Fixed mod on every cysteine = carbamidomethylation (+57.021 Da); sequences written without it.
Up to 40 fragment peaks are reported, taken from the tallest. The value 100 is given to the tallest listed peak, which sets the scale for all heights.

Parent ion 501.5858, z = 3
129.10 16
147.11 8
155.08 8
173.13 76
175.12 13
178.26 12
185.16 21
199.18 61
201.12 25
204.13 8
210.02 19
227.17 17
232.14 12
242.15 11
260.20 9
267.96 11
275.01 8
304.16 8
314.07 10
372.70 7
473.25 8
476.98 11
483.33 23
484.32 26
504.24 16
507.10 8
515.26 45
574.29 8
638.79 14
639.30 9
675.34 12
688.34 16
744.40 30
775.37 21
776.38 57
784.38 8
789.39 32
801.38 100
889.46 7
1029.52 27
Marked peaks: y1 = 175.12 | a2 = 199.18 | b2 = 227.17 | y6++ = 372.70 | y9++ = 515.26 | y11++ = 638.79 | y6 = 744.40 | y9 = 1029.52
Interpretation: LISCPGMPSKEQR
Estimated probability: 90%
Modified residues: only the fixed ones
Chemical formula: C62H107N19O20S2
Precursor mass error: -1.7 ppm
Bonds covered: 4 of 12
Precursor neutral mass: 1501.736 Da
Residues whose order the peaks leave open: S3-C4, P5-M7, P8-Q12

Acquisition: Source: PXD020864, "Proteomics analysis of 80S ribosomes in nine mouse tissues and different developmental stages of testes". The sample comes from Mus musculus. Sample conditions: material: testis; time: adult; extract: 80S ribosome (monosome) proteins. Peptides were generated by digestion with trypsin. Fragmentation was carried out by HCD, with Orbitrap Fusion Lumos as the instrument.